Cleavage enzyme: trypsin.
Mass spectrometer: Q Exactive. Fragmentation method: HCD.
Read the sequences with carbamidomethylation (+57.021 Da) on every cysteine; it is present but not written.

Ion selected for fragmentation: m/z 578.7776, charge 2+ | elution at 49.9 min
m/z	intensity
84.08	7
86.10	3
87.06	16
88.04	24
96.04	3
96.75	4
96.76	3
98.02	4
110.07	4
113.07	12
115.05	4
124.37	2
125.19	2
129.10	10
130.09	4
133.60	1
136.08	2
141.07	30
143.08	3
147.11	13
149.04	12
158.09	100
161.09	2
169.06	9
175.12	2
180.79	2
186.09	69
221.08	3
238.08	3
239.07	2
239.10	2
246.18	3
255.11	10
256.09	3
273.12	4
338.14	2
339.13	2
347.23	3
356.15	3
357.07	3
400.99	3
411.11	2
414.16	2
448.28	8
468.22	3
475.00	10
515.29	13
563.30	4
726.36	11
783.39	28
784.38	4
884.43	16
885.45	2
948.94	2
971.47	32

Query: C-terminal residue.
Lysine [K].

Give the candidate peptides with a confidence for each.
NASTGYDTTVK
Certainty: almost certain, 99%

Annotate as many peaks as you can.
mz,ion
147.11,y1
246.18,y2
347.23,y3
448.28,y4
563.30,y5
726.36,y6
783.39,y7
884.43,y8
971.47,y9
186.09,b2
273.12,b3
129.10,y1-18
130.09,y1-17
169.06,b2-17
255.11,b3-18
256.09,b3-17
356.15,b4-18
414.16,b5-17
87.06,a1
158.09,a2
84.08,K-17 immonium
88.04,D immonium
136.08,Y immonium

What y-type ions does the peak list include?
y1, y2, y3, y4, y5, y6, y7, y8 and y9.